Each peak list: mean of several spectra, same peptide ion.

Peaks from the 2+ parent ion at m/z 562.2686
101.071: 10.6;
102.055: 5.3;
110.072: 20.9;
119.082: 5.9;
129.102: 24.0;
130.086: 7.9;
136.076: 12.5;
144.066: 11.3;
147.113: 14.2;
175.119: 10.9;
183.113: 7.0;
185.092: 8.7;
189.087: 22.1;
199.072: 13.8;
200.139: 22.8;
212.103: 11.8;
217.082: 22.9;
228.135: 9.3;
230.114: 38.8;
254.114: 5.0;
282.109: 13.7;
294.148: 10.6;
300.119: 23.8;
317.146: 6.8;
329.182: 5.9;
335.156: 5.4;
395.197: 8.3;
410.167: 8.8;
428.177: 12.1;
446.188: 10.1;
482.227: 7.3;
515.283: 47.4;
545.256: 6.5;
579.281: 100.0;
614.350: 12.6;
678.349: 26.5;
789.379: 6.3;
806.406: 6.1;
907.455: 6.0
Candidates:
1. DTTQVPSTM(+15.99)K - 0.99
Mods: oxidation on M9 | Theoretical neutral mass: 1122.5227 Da | Intensity explained: 81% | Bonds covered: 8 of 9 | Source protein: LPS-assembly lipoprotein LptE (lptE, P0ADC1) | Protein positions: 25-34 | Organism: Escherichia coli | Order not fixed by the main ion series: D1-T2
Fragment assignments: y1 = 147.113; y2 = 294.148; y3 = 395.197; y4 = 482.227; y5 = 579.281; y6 = 678.349; y7 = 806.406; y8 = 907.455; b2 = 217.082; b4 = 446.188; b5 = 545.256; y1-H2O = 129.102; y1-NH3 = 130.086; y5-CH4SO = 515.283; y6-CH4SO = 614.350; y7-NH3 = 789.379; b2-H2O = 199.072; b3-H2O = 300.119; b4-H2O = 428.177; a2 = 189.087; int PS = 185.092; int QV-CO = 200.139; int TQ-H2O = 212.103; int QV = 228.135; int TQ = 230.114; int TQV = 329.182; imm Q = 101.071

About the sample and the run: The sample derives from Escherichia coli. Fragmented using HCD.